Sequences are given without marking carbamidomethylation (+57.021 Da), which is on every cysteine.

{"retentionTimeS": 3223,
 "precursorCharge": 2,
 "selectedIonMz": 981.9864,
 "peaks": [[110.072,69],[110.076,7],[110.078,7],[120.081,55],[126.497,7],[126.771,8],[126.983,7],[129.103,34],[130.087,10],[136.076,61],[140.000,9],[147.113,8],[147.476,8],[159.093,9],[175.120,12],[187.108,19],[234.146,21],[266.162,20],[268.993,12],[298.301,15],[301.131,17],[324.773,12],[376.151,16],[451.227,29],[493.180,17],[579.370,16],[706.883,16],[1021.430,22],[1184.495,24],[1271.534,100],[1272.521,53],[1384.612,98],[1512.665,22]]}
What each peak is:
- y1, 175.120
- y3, 451.227
- y7, 1021.430
- y8, 1184.495
- y9, 1271.534
- y10, 1384.612
- b5, 579.370
- internal-HK, 266.162
- imm H, 110.072
- imm F, 120.081
- imm Y, 136.076
What it could be:
1. LTVHKLSYYEYDFER | 0.90
Modifications: none
Molecular formula: C92H131N21O27
Bond coverage: 6 of 14
Protein: Tyrosine-protein kinase BTK (BTK, Q06187)
Position in protein: 32-46
Observed mass: 1961.958 Da

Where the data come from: Biological source: Homo sapiens. Fragmentation used: HCD.